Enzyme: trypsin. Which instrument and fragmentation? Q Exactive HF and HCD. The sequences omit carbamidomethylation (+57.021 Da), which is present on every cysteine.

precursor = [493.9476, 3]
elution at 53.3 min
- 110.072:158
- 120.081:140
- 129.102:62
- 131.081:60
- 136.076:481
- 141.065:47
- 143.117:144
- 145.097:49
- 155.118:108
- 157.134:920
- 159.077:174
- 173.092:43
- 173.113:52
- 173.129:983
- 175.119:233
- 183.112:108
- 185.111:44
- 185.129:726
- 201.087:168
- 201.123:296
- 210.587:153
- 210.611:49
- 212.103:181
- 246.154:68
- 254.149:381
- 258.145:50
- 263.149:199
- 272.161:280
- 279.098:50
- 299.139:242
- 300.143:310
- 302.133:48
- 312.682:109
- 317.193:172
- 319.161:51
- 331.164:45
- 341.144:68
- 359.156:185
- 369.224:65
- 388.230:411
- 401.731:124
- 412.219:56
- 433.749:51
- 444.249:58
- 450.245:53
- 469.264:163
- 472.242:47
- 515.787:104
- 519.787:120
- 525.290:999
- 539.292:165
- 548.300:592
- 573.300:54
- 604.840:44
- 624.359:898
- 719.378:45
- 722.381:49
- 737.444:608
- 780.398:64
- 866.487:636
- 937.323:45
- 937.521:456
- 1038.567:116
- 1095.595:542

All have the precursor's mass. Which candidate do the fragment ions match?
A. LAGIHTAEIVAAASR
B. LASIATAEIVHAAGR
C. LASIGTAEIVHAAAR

Select C (LASIGTAEIVHAAAR).

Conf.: almost certain
Identified fragments: 110.072 immonium H, 131.081 internal AS-CO, 141.065 internal AS-H2O, 145.097 internal TA-CO, 157.134 a2, 159.077 internal AS, 173.092 internal TA, 173.129 internal SI-CO, 175.119 y1, 183.112 internal SI-H2O, 185.129 b2, 201.087 internal AE, 201.123 internal SI, 246.154 y2, 254.149 b3-H2O, 258.145 internal SIG, 263.149 y5++, 272.161 b3, 302.133 internal TAE, 312.682 y6++, 317.193 y3, 359.156 internal GTAE, 369.224 y7++, 388.230 y4, 433.749 y8++, 469.264 y9++, 519.787 y10++, 525.290 y5, 539.292 y11-H2O++, 548.300 y11++, 604.840 y12++, 624.359 y6, 737.444 y7, 866.487 y8, 937.521 y9, 1038.567 y10, 1095.595 y11